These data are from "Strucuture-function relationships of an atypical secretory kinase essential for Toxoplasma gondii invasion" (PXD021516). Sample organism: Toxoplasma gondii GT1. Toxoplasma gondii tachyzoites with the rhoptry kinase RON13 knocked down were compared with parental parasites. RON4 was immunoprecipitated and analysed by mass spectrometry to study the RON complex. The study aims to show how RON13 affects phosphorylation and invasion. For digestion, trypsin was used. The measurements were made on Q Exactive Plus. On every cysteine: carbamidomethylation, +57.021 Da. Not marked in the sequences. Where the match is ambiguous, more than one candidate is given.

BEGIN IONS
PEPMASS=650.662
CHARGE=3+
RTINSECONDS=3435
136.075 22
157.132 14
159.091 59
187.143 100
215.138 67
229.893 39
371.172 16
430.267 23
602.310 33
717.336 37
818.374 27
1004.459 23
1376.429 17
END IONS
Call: TLFPICLTWTDGDSPVK, good, 90%
Formula: C89H136N20O27S; Matched intensity: 81%; Cleavages seen: 6 of 16; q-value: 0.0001; Organism: Toxoplasma gondii; Measured neutral mass: 1948.964 Da
Fragment matches: immonium W (159.091), a2 (187.143), b2 (215.138), internal PIC (371.172), y4 (430.267), y6 (602.310), y7 (717.336), y8 (818.374), y9 (1004.459)